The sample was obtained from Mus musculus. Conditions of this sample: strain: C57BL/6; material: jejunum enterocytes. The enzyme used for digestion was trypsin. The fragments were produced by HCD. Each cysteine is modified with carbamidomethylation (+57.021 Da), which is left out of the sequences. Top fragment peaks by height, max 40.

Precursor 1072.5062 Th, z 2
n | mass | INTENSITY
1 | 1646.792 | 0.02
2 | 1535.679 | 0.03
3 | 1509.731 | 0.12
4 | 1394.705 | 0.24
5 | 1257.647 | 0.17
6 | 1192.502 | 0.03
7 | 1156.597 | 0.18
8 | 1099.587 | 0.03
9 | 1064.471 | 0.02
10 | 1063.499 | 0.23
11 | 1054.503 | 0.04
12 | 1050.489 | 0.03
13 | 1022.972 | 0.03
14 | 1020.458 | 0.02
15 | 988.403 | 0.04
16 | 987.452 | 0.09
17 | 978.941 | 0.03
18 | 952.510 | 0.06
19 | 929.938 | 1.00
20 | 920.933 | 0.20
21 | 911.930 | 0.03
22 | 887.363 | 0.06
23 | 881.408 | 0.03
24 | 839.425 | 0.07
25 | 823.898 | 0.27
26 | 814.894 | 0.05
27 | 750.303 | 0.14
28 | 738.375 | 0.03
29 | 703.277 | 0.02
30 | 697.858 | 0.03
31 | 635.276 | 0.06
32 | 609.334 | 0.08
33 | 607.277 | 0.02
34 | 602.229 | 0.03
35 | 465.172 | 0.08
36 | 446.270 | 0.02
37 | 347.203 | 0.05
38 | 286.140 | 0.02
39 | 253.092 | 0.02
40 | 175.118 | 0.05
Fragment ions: 175.118 y1, 347.203 y3, 446.270 y4, 609.334 y5, 738.375 y6, 839.425 y7, 952.510 y8, 1099.587 y9, 1156.597 y10, 1257.647 y11, 1394.705 y12, 697.858 y12^2+, 1509.731 y13, 1646.792 y14, 823.898 y14^2+, 881.408 y15^2+, 929.938 y16^2+, 987.452 y17^2+, 1022.972 y18^2+, 286.140 b3, 635.276 b6, 750.303 b7, 887.363 b8, 988.403 b9, 1192.502 b11, 1535.679 b14, 814.894 y14-18^2+, 920.933 y16-18^2+, 978.941 y17-17^2+, 1063.499 p-18^2+, 253.092 int. DH, 465.172 int. DPDH, 602.229 int. PDHDH, 703.277 int. PDHDHT
Sequences that fit:
#1 VADPDHDHTGFLTEYVATR	firm, 99%
Mods: none
Mass error: +0.4 ppm
Matched intensity: 95%
Precursor neutral mass: 2142.998 Da